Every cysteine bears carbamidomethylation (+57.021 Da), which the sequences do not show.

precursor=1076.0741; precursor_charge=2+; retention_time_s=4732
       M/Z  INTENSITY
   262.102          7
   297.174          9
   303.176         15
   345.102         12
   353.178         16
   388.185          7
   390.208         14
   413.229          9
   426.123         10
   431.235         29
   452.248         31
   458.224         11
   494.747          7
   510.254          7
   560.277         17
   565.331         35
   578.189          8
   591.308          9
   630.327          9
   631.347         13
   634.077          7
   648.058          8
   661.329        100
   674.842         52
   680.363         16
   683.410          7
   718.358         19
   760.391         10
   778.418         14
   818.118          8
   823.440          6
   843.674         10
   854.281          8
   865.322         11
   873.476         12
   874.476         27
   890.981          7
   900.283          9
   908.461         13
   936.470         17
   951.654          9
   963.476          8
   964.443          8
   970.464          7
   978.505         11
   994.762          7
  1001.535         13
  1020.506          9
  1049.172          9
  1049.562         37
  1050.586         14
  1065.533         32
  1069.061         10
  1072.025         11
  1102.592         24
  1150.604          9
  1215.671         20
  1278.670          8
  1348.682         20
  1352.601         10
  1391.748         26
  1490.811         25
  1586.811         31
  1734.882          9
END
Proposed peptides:
1. [Gln->pyro-Glu]-QLQVIDQQITQLVTEQQR, probability 99%
Modified residues: cyclisation to pyroglutamate on the N-terminus
Backbone bonds with an ion: 13 of 17
Precursor neutral mass: 2150.134 Da
Order not shown by the fragments: Q1-Q3, Q17-R18
Fragment ions: y2 (303.176) | y3 (431.235) | y4 (560.277) | y5 (661.329) | y6 (760.391) | y7 (873.476) | y8 (1001.535) | y9 (1102.592) | y10 (1215.671) | y13 (1586.811) | b3 (353.178) | b4 (452.248) | b5 (565.331) | b6 (680.363) | b8 (936.470) | b9 (1049.562) | b10 (1150.604) | b11 (1278.670) | b12 (1391.748) | b13 (1490.811) | y15-18^2 (890.981) | internal VTEQ (458.224)

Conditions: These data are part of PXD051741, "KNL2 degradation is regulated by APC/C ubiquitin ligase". The sample derives from Arabidopsis thaliana. Sample conditions: extract: IgG bead affinity purification, in-gel tryptic digest. Cleaved with trypsin. Instrument | maXis.